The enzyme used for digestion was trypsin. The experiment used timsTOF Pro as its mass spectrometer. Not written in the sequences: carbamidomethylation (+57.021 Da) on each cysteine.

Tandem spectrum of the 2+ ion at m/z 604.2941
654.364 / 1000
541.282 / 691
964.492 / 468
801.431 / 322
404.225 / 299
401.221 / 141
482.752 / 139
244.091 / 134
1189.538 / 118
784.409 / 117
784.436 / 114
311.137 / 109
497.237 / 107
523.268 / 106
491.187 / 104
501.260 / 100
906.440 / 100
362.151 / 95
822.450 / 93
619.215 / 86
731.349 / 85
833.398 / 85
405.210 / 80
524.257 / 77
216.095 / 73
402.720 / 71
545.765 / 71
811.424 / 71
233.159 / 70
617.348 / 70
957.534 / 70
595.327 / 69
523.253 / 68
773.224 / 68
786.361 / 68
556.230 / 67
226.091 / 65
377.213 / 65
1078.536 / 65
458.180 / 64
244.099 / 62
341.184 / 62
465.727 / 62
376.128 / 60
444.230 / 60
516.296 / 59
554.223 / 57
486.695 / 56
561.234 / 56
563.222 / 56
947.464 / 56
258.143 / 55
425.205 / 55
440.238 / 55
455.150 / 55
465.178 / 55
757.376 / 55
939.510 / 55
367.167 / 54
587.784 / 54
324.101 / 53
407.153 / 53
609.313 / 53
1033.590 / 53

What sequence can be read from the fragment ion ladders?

Precursor m/z = 604.2941, charge = 2+, neutral mass = 1206.574 Da.

y-ion ladder, read starting at the C-terminus, from H2O plus a proton (19.018):
y(n) 404.225: +385.207 = unidentified residues
y(n) 541.282: +137.057 = H
y(n) 654.364: +113.082 = L/I
y(n) 801.431: +147.067 = F
y(n) 964.492: +163.061 = Y
y(n) 1078.536: +114.044 = N
Delta mass, final y ion to intact peptide (MH+): 129.04 = E

b series, read from the N-terminus, starting from a proton (1.007):
b2 244.091: +243.084 = maybe D + Q, or E + N, or G + W; order not shown
b3 407.153: +163.062 = Y
b4 554.223: +147.070 = F

The steps fix ENYFLH[385.207], where a mass stands for residues that they leave open. L stands for leucine or isoleucine, which have the same mass.

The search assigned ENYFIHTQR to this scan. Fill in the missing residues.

TQR accounts for the 385.207 gap (calc. 385.207).
Its calculated mass is 1206.578 Da, and the precursor gives 1206.574.

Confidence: secure, 99%
Peak identities: 216.095 [a2] | 244.091 [b2] | 311.137 [int. YF] | 367.167 [int. HTQ] | 401.221 [y6^2] | 404.225 [y3] | 407.153 [b3] | 482.752 [y7^2] | 523.268 [y4-H2O] | 524.257 [y4-NH3] | 541.282 [y4] | 554.223 [b4] | 654.364 [y5] | 784.409 [y6-NH3] | 786.361 [b6-H2O] | 801.431 [y6] | 947.464 [y7-NH3] | 964.492 [y7] | 1078.536 [y8]